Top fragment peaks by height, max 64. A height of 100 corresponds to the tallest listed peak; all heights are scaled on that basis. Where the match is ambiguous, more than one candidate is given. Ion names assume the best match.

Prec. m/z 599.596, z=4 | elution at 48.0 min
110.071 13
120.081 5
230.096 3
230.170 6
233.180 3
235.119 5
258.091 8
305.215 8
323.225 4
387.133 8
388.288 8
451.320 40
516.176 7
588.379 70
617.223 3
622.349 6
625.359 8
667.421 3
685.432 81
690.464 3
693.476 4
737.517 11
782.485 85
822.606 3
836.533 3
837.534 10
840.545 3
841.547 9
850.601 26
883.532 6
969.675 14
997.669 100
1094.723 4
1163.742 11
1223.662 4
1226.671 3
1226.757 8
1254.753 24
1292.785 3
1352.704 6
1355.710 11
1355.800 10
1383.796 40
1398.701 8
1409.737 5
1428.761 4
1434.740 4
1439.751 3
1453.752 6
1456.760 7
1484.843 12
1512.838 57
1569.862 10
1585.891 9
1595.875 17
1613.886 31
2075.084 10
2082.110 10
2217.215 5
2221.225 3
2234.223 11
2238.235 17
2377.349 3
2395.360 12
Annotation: 451.320 [y(1) +K(tmtpro)], 588.379 [y(2) +H], 685.432 [y(3) +P], 782.485 [y(4) +P], 883.532 [y(5) +T], 1398.701 [y(9)], 737.517 [b(1) +(tmtpro)-K(tmtpro)], 850.601 [b(2) +L], 997.669 [b(3) +F], 1094.723 [b(4) +P], 1254.753 [b(5) +C(cam)], 1383.796 [b(6) +E], 1512.838 [b(7) +E], 1613.886 [b(8) +T], 667.421 [y(3)-18], 1595.875 [b(8)-18], 822.606 [a(2)], 969.675 [a(3)], 1226.757 [a(5)], 1355.800 [a(6)], 1484.843 [a(7)], 1585.891 [a(8)], 2395.360 [parent], 230.096 [int PC(cam)-28], 235.119 [int PH], 258.091 [int PC(cam)], 387.133 [int PC(cam)E], 516.176 [int PC(cam)EE], 617.223 [int PC(cam)EET], 110.071 [immonium H], 120.081 [immonium F], 305.215 [cleaved tag]
Hits: {"(tmtpro)-K(tmtpro)LFPC(cam)EETPPHK(tmtpro)": 0.99}
Modified residues: a TMTpro tag on the N-terminus, a TMTpro tag on K1, carbamidomethylation on C5 and a TMTpro tag on K12 | Intensity explained: 78% | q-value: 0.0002 | Protein match: BAG family molecular chaperone regulator 5 (Bag5, Q5QJC9) | Residues: 356-367 | Species: Rattus norvegicus | Neutral mass: 2394.355 Da | Order taken from the database: none

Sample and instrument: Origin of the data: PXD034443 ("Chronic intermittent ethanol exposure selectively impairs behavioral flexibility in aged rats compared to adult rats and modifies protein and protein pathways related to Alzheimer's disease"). Derived from Rattus norvegicus. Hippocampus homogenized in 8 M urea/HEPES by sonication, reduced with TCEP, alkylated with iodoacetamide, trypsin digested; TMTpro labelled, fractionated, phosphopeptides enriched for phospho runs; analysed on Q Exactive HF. Recorded for this sample: material: hippocampus; time: aged (70 weeks old at start); tmt mix: ethanol gavage and water gavage rats; fraction: 12. Cleavage enzyme: trypsin. Spectra were acquired on Q Exactive HF.